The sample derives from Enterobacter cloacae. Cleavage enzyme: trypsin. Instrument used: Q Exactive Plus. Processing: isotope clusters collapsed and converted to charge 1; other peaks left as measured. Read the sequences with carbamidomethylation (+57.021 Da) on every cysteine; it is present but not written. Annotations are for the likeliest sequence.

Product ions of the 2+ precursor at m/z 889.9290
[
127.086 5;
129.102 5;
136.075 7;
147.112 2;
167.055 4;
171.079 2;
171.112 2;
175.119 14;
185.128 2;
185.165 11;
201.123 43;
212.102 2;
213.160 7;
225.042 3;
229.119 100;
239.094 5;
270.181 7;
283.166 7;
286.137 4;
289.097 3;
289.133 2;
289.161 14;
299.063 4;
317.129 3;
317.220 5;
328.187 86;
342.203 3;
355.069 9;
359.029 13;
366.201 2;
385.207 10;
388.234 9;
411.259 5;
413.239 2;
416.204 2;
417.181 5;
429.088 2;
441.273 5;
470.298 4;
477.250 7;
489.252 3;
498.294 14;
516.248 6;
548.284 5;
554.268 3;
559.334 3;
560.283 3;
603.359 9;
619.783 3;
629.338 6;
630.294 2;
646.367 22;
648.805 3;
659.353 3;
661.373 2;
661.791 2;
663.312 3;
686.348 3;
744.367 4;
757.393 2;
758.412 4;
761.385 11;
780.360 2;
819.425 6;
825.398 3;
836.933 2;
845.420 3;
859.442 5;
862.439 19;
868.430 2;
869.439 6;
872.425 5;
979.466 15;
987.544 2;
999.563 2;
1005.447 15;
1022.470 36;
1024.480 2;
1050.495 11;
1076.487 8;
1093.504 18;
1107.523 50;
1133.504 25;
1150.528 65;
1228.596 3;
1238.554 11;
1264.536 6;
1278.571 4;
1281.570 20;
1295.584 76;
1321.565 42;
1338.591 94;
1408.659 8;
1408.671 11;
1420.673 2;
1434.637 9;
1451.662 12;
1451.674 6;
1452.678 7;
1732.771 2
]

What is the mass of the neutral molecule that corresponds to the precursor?
Neutral mass = 2 × (m/z − 1.00728) = 1777.843 Da.

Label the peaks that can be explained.
ion	m/z
y1	175.119
y2	289.161
y3	388.234
y4	559.334
y5	646.367
y6	761.385
y7	862.439
y8	1022.470
y9	1093.504
y10	1150.528
y11	1281.570
y12	1338.591
y13	1451.674
b2	229.119
b3	328.187
b4	441.273
b5	498.294
b6	629.338
b7	686.348
b8	757.393
b11	1133.504
y6-NH3	744.367
y7-NH3	845.420
y8-NH3	1005.447
y9-NH3	1076.487
y11-NH3	1264.536
y12-NH3	1321.565
y13-NH3	1434.637
a2	201.123
a5	470.298
IG internal	171.112
IV-CO internal	185.165
IV internal	213.160
VIG internal	270.181
GAC internal	289.097
GMGA internal	317.129
y13 isotope	1452.678

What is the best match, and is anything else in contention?
DIVIGMGACTDSK(+43.01)VNR
Match confidence: highly likely, 90%

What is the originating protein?
Purine nucleoside phosphorylase DeoD-type (deoD, A0A144DXX3), residues 103 to 118.

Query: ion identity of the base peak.
At m/z 229.119 the ion is b2, which denotes the first 2 residues (DI), charge 1+.

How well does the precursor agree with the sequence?
The calculated value is m/z 889.9298, and the resulting error is -0.9 ppm.